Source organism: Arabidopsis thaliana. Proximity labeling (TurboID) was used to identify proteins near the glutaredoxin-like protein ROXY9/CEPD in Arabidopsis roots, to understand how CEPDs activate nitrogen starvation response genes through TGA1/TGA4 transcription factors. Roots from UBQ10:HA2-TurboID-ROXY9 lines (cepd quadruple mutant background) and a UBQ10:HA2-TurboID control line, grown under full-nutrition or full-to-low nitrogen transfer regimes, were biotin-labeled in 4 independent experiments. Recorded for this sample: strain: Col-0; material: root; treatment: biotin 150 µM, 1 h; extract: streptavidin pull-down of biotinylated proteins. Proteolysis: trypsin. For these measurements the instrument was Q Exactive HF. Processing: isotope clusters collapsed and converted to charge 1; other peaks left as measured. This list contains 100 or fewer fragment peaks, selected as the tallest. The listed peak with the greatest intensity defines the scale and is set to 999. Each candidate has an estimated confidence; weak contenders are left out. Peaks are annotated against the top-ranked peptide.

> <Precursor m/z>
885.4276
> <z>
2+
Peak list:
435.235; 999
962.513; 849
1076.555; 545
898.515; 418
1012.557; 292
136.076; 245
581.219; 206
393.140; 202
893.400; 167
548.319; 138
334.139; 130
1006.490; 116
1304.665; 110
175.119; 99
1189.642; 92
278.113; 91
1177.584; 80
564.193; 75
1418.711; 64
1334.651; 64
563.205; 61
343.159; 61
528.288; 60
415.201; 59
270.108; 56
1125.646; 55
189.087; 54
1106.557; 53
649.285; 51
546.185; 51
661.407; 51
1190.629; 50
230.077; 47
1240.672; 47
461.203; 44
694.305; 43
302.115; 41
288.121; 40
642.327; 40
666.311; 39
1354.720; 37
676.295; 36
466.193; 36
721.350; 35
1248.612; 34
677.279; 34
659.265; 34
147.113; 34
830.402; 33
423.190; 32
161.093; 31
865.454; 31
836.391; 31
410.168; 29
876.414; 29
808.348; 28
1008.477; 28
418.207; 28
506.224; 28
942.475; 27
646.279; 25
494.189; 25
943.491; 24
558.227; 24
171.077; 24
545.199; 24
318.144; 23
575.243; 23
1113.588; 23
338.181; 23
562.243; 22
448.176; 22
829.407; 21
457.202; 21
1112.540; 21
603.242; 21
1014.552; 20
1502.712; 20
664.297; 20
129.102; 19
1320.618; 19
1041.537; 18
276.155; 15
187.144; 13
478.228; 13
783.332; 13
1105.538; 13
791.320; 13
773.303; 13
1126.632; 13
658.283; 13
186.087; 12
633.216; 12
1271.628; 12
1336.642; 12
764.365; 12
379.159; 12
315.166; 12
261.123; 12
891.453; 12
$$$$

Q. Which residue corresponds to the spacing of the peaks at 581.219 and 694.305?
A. The separation is 113.086, consistent with leucine or isoleucine (L/I) at residue mass 113.084.

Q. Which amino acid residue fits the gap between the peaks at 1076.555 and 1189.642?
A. The gap amounts to 113.087; the matching residue is leucine or isoleucine (L/I) at residue mass 113.084.

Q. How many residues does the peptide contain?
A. 15 amino acid residues.

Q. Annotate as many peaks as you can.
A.
175.119  y1 +R
338.181  y2 +Y
435.235  y3 +P
548.319  y4 +I
661.407  y5 +I
865.454  y7 +GM(ox)
962.513  y8 +P
1076.555  y9 +N
1189.642  y10 +I
1304.665  y11 +D
1418.711  y12 +N
189.087  b2 +ST
466.193  b4 +YN
581.219  b5 +D
694.305  b6 +I
808.348  b7 +N
418.207  y3-NH3
898.515  y8-CH4SO
1012.557  y9-CH4SO
1125.646  y10-CH4SO
1240.672  y11-CH4SO
1354.720  y12-CH4SO
171.077  b2-H2O
334.139  b3-H2O
563.205  b5-H2O
564.193  b5-NH3
676.295  b6-H2O
677.279  b6-NH3
791.320  b7-NH3
1271.628  b12-CH4SO
161.093  a2
666.311  a6
230.077  int(ND)
261.123  int(PY)
278.113  int(YN)
302.115  int(PGM(ox))
343.159  int(NDI)
379.159  int(TYN)
393.140  int(YND)
415.201  int(PGM(ox)I)
457.202  int(NDIN)
494.189  int(TYND)
506.224  int(YNDI)
528.288  int(PGM(ox)II)
136.076  imm(Y)

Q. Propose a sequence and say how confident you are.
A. STYNDINPGM(ox)IIPYR, 99%

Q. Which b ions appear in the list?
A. b2, b4, b5, b6 and b7.

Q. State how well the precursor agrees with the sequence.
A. We calculate m/z 885.4300, so the error is -2.7 ppm.

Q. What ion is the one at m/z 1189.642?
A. m/z 1189.642 corresponds to y10, i.e. the last 10 residues (INPGMIIPYR), charge 1+.